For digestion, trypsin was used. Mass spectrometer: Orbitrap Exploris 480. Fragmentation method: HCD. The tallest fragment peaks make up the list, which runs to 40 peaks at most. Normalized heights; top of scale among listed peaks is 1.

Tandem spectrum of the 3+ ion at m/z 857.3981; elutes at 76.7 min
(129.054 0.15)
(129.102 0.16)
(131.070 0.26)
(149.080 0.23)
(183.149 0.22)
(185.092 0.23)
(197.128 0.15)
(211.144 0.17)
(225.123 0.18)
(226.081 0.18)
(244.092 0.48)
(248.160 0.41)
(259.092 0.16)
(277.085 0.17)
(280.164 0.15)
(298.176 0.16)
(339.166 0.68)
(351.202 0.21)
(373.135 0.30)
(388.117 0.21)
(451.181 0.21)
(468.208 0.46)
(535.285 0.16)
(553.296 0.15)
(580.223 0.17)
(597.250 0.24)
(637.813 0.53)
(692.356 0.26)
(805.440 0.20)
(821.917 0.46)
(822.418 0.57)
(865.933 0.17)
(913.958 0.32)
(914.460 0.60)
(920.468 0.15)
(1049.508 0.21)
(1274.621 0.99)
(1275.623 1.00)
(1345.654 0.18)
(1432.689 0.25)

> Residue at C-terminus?
K (lysine).

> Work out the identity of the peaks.
248.160	y2
692.356	y6
805.440	y7
920.468	y8
1049.508	y9
1274.621	y11
637.813	y11++
1345.654	y12
1432.689	y13
821.917	y15++
913.958	y17++
225.123	b2
339.166	b3
468.208	b4
597.250	b5
129.102	y1-H2O
451.181	b4-NH3
580.223	b5-NH3
197.128	a2
183.149	PL-CO internal
185.092	PS internal
211.144	PL internal
226.081	NE-H2O internal
244.092	NE internal
259.092	EE internal
277.085	EM[Oxidation] internal
280.164	SPL-H2O internal
298.176	SPL internal
373.135	NEE internal
553.296	PSPLSA internal
822.418	y15++ isotope
914.460	y17++ isotope
1275.623	y11 isotope

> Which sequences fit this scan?
[Gln->pyro-Glu]-QLNEEM[Oxidation]PSPLSAPQEDISNKDTK
Probability: 0.99

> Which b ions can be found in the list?
b2, b3, b4 and b5.

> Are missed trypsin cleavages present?
1 (after K20).